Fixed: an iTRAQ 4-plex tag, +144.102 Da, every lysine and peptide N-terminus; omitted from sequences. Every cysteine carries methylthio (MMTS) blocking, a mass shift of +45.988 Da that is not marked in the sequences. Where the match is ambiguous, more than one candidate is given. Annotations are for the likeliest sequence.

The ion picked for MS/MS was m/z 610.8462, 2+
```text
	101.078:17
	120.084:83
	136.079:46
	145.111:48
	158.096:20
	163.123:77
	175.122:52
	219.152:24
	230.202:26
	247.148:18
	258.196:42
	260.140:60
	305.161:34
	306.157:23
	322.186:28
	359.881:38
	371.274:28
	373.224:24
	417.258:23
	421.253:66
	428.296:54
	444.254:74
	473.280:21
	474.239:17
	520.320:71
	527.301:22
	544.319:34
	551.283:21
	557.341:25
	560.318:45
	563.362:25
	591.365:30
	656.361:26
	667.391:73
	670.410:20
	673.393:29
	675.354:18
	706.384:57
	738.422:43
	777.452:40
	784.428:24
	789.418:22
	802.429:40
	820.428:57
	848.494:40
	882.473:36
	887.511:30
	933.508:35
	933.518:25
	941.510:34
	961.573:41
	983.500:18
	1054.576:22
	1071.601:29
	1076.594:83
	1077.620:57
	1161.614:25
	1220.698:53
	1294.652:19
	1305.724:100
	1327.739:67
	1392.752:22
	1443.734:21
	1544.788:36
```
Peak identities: 444.254 = b3; 260.140 = b1; 1220.698 = prec; 175.122 = y1; 961.573 = y9; 777.452 = y7; 848.494 = y8; 557.341 = b4; 373.224 = b2; 551.283 = y5; 670.410 = b5
Sequences that fit:
1) DLAILAFGTR	99%
Formula: C53[13C]3H93N14[15N]O15
Monoisotopic mass: 1219.7047 Da
Mass error: -21.9 ppm
Cleavages seen: 6 of 9
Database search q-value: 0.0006
Protein match: 1-deoxy-D-xylulose-5-phosphate synthase (dxs, A0A2W1KL12)
Position in protein: 500-509
Species: Acidithiobacillus ferrooxidans
Residues the ladder does not order: A6-T9

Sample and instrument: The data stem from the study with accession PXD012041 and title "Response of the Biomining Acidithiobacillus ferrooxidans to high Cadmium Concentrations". Sample: Acidithiobacillus ferrooxidans ATCC 53993. The study asks how the biomining acidophile Acidithiobacillus ferrooxidans ATCC 53993 copes with high cadmium concentrations. Cells grown without cadmium, cells adapted to 100 mM CdSO4 and cells given a 60 min shock in 75 mM CdSO4 were compared by iTRAQ 4-plex quantitative proteomics. The three labelled samples were pooled into one mix, which was injected three times as technical replicates. Digestion protease: trypsin. Acquisition was done on TripleTOF 5600.